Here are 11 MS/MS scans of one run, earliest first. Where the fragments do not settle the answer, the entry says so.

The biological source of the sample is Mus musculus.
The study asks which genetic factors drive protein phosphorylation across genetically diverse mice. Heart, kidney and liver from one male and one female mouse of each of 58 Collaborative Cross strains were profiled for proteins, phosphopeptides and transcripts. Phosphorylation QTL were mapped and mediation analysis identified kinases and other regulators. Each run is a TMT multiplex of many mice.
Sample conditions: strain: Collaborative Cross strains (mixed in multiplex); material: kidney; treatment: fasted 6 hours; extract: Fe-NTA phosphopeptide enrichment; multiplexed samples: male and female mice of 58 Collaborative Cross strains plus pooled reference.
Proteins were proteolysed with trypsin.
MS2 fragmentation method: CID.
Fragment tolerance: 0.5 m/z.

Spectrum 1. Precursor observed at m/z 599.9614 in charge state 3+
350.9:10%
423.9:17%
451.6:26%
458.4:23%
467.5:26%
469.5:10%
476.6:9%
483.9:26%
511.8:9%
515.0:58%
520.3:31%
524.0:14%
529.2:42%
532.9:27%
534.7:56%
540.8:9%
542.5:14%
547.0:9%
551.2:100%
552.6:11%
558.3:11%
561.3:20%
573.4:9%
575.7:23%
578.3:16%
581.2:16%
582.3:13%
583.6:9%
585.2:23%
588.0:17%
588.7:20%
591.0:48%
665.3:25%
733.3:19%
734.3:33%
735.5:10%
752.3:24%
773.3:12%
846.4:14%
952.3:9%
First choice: [TMTpro]-NEAGGLSLS[Phospho]PSPER 65% / [TMTpro]-NEAGGLSLSPS[Phospho]PER 25%
Positional isomers that this scan does not fully resolve.
Labelled peaks (top candidate): b_7-H2O²⁺ 458.4, y_8²⁺ 476.6, b_8-H2O²⁺ 515.0, a_2 520.3, b_8²⁺ 524.0, b_9-H3PO4²⁺ 558.3, y_5 585.2, b_5 733.3, y_6 752.3, b_6 846.4, y_8 952.3

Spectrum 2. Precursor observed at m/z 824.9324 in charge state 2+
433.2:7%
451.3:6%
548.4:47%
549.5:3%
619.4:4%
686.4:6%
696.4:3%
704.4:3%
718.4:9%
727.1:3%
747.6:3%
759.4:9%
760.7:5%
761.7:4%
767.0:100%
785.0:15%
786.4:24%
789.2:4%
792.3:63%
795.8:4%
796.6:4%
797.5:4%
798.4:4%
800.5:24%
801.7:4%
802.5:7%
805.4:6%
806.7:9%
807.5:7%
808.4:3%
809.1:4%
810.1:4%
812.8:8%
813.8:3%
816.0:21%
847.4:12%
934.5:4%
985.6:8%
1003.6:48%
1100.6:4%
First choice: [TMTpro]-QWVESS[Phospho]PK[TMTpro] 95%
Formula: C59[13C]14H116N13[15N]4O23P
Labelled peaks: b_1 433.2, y_1 451.3, y_2 548.4, y_2 M+1 549.5, b_2 619.4, y_4-H3PO4 704.4, b_3 718.4, y_4 802.5, prec-H2O²⁺ 816.0, b_4 847.4, b_5 934.5, b_6-H3PO4 1003.6, b_7-H3PO4 1100.6

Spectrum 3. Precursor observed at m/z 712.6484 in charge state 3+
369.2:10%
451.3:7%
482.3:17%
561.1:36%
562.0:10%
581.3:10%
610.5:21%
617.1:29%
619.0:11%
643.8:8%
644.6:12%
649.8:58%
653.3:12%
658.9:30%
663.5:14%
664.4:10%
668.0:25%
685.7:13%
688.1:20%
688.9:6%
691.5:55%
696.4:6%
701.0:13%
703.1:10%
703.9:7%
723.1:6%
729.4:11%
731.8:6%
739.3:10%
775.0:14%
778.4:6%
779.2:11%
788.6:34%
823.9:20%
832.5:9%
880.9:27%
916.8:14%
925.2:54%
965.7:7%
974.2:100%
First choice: [Acetyl]-M[Oxidation]WNALQDRDS[Phospho]AEVLGHR 99%
Formula: C86H135N28O32PS
Labelled peaks: y_3 369.2, y_4 482.3, b_4 561.1, b_4 M+1 562.0, y_5 581.3, y_10²⁺ 610.5, y_11-H3PO4²⁺ 619.0, y_16³⁺ 649.8, y_11-H2O²⁺ 658.9, y_11²⁺ 668.0, b_12-H3PO4²⁺ 729.4, y_12²⁺ 731.8, y_14-H3PO4²⁺ 775.0, b_12²⁺ 778.4, y_13²⁺ 788.6, y_14²⁺ 823.9, y_15²⁺ 880.9, y_16-H3PO4²⁺ 925.2, y_16²⁺ 974.2

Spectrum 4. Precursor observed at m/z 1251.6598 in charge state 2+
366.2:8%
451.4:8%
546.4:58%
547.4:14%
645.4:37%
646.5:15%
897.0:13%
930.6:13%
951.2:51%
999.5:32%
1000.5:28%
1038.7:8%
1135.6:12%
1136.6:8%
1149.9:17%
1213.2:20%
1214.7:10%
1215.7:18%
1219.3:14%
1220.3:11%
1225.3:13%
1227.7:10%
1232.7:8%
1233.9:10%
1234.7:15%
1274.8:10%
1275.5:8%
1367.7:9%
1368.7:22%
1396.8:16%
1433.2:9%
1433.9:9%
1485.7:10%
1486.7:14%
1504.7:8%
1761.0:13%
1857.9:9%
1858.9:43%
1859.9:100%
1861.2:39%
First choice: [TMTpro]-SAT[Phospho]PPPAEPASLPQEPPK[TMTpro] 55% / [TMTpro]-S[Phospho]ATPPPAEPASLPQEPPK[TMTpro] 35%
Positional isomers that this scan does not fully resolve.
Labelled peaks (top candidate): y_1 451.4, b_3-H3PO4 546.4, b_3-H3PO4 M+1 547.4, y_3 645.4, y_3 M+1 646.5, y_6 999.5, b_8 1135.6, b_8 M+1 1136.6, b_9-H2O 1214.7, b_9 1232.7, a_10 1275.5, y_10 1367.7, b_12-H2O 1485.7, b_15 1857.9, y_15 1858.9

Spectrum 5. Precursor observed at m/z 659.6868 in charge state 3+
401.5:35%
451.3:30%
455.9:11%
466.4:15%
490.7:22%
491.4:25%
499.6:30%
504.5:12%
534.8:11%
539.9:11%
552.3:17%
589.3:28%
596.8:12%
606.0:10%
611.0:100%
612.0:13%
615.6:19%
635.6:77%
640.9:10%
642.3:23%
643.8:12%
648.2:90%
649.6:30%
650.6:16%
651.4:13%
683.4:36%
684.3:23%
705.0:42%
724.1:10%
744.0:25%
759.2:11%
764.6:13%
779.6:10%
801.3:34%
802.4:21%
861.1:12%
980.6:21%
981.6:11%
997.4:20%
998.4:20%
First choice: [TMTpro]-LPPAPEAPVPGT[Phospho]PPPR 99%
Formula: C82[13C]7H143N20[15N]2O26P
Labelled peaks: y_9²⁺ 499.6, y_10²⁺ 534.8, b_9²⁺ 589.3, y_12²⁺ 648.2, b_4 or y_13²⁺ 683.4, y_7 801.3, b_7 980.6, b_7 M+1 981.6, y_9 997.4

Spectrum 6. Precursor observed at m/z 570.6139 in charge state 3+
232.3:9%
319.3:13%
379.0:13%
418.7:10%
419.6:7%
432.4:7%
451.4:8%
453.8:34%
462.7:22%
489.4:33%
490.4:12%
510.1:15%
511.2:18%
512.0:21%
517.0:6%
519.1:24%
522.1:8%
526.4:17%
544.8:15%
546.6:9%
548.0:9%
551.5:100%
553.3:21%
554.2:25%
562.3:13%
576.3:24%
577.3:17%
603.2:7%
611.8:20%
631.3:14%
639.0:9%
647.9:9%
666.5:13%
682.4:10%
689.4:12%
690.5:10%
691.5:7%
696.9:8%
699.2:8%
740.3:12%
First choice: [TMTpro]-LSS[Phospho]MAM[Oxidation]ISGLSGR 50% / [TMTpro]-LS[Phospho]SMAM[Oxidation]ISGLSGR 25% / [TMTpro]-LS[Phospho]SM[Oxidation]AMISGLSGR 20%
Positional isomers that this scan does not fully resolve.
Labelled peaks (top candidate): y_2 232.3, y_3 319.3, y_4 432.4, y_9²⁺ 453.8, b_6-H3PO4²⁺ 462.7, y_5 489.4, y_5 M+1 490.4, b_7-H3PO4²⁺ 519.1, y_6 576.3, y_7 689.4

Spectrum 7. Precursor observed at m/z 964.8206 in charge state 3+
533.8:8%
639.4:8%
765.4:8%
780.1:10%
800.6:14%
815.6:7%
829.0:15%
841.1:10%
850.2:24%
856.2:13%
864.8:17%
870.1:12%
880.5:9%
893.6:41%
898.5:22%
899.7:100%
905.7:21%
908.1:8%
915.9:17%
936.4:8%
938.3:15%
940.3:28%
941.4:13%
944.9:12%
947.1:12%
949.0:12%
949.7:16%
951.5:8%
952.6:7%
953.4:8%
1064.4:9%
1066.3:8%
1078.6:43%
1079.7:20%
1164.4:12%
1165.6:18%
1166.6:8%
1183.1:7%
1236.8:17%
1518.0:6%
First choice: [TMTpro]-GS[Phospho]GRSS[Phospho]PAPNPALASPGPAQLQLVR 35% / [TMTpro]-GS[Phospho]GRS[Phospho]SPAPNPALASPGPAQLQLVR 35% / [TMTpro]-GSGRS[Phospho]S[Phospho]PAPNPALASPGPAQLQLVR 20%
Positional isomers that this scan does not fully resolve.
Labelled peaks (top candidate): b_8-H3PO4²⁺ 533.8, b_10-H3PO4²⁺ 639.4, b_13-H3PO4²⁺ 780.1, b_14-H3PO4²⁺ 815.6, b_13²⁺ 829.0, y_17-H2O²⁺ or b_14-NH3²⁺ 856.2, b_14²⁺ or y_17²⁺ 864.8, b_15²⁺ 908.1, b_17-H3PO4²⁺ 936.4, y_19²⁺ 949.0, y_10 1078.6, y_10 M+1 1079.7, b_8 1164.4, y_11 1165.6, y_11 M+1 1166.6, y_23²⁺ 1183.1, y_12 1236.8, y_15 1518.0

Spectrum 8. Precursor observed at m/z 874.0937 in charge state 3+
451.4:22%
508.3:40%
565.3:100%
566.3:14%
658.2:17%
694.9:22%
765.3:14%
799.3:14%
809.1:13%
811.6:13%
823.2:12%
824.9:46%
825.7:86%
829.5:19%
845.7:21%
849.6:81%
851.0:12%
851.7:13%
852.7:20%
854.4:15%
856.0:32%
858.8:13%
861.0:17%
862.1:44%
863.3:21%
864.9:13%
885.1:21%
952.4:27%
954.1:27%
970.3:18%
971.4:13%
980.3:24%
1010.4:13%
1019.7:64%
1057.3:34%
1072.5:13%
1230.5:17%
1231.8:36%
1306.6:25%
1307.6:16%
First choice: [TMTpro]-FLEENS[Phospho]SDPTYTSSLGGK[TMTpro] 55% / [TMTpro]-FLEENSS[Phospho]DPTYTSSLGGK[TMTpro] 35%
Positional isomers that this scan does not fully resolve.
Labelled peaks (top candidate): y_1 451.4, y_2 508.3, y_3 or b_2 565.3, y_10²⁺ 658.2, y_5 765.3, b_11-H2O²⁺ 825.7, y_6 852.7, b_12²⁺ 885.1, b_15-H2O²⁺ or y_16-H2O²⁺ 1019.7, b_16²⁺ 1057.3, b_8 1306.6, b_8 M+1 1307.6

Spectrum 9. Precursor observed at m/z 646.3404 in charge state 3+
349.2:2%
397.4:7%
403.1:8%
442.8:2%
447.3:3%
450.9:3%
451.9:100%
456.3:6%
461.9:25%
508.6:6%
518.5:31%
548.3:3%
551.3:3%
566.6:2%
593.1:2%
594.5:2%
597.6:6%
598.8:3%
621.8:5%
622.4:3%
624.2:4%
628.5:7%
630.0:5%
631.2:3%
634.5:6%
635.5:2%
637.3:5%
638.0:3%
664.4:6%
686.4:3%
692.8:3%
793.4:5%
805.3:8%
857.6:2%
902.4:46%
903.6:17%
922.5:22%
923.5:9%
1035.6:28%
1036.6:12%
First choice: [TMTpro]-VFLEELPPAT[Phospho]PSPR 85% / [TMTpro]-VFLEELPPATPS[Phospho]PR 10%
Positional isomers that this scan does not fully resolve.
Formula: C80[13C]7H139N18[15N]2O27P
Labelled peaks (top candidate): y_7²⁺ 403.1, y_8²⁺ 451.9, y_4 456.3, b_5²⁺ 461.9, b_6²⁺ 518.5, b_2 551.3, b_3 664.4, b_4 793.4, y_7 805.3, y_8 902.4, y_8 M+1 903.6, b_5 922.5, b_5 M+1 923.5, b_6 1035.6, b_6 M+1 1036.6

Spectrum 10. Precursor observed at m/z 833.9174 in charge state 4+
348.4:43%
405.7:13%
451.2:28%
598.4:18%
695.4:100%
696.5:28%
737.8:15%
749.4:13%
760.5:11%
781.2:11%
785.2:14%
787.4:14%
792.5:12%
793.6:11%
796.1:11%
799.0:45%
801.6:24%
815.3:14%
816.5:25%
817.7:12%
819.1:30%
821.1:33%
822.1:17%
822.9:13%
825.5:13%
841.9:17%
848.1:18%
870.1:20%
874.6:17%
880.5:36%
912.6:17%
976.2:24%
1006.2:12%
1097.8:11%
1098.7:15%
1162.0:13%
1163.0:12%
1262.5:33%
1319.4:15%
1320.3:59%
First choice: [TMTpro]-ALLFSNNS[Phospho]QELHPDPFQAEDPFK[TMTpro] 50% / [TMTpro]-ALLFS[Phospho]NNSQELHPDPFQAEDPFK[TMTpro] 40%
Positional isomers that this scan does not fully resolve.
Labelled peaks (top candidate): a_1 or y_3²⁺ 348.4, y_4²⁺ 405.7, y_1 451.2, y_2 598.4, y_3 695.4, y_3 M+1 696.5, b_4 749.4, b_11-H2O²⁺ or y_4-H2O 792.5, b_11²⁺ 801.6, b_12-H3PO4²⁺ 821.1, b_12²⁺ 870.1, b_14²⁺ 976.2, b_16²⁺ 1097.8, b_17²⁺ 1162.0, b_19²⁺ 1262.5, b_21-H3PO4²⁺ or b_20²⁺ 1319.4

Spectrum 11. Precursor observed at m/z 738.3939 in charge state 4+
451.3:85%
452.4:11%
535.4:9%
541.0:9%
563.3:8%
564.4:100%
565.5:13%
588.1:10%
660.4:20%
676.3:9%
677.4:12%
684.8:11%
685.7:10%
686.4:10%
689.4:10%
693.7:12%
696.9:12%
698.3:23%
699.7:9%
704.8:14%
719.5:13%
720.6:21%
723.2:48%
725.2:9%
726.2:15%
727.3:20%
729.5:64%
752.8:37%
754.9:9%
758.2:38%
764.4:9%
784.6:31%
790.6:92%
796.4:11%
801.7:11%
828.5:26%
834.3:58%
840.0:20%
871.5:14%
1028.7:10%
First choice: [TMTpro]-QEPVISESYNGST[Phospho]PSILSLIK[TMTpro] 25% / [TMTpro]-QEPVIS[Phospho]ESYNGSTPSILSLIK[TMTpro] 20% / [TMTpro]-QEPVISESYNGS[Phospho]TPSILSLIK[TMTpro] 15% / [TMTpro]-QEPVISESYNGSTPS[Phospho]ILSLIK[TMTpro] 15%
Positional isomers that this scan does not fully resolve.
Labelled peaks (top candidate): y_1 451.3, y_1 M+1 452.4, y_2 564.4, y_2 M+1 565.5, y_8²⁺ or b_8²⁺ 588.1, y_3-NH3 660.4, y_3 677.4, b_11²⁺ 754.9, y_4 764.4, b_13-H3PO4²⁺ or y_13-H3PO4²⁺ 840.0, b_5 871.5